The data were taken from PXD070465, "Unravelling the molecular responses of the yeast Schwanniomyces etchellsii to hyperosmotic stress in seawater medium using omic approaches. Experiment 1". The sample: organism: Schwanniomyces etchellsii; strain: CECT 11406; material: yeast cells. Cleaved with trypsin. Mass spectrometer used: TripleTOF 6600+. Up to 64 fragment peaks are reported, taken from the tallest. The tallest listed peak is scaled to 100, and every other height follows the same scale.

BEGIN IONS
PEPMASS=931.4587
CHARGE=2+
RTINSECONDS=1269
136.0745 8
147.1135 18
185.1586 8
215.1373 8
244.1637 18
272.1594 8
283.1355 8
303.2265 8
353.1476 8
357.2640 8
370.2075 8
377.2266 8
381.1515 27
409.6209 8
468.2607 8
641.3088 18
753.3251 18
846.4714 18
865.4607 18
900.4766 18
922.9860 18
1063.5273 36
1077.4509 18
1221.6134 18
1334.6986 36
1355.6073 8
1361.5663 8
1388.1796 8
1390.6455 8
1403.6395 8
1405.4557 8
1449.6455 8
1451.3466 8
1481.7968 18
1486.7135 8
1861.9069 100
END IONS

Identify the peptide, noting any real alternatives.
DQHFLSAYDSNQVIPK
ID confidence: very strong, 99%

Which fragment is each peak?
136.07 imm(Y), 147.11 y1, 244.16 y2, 272.16 internal LSA, 381.15 b3, 641.31 b5, 753.33 b13^2+, 900.48 y8, 1063.53 y9, 1077.45 b9, 1221.61 y11, 1334.70 y12, 1861.91 p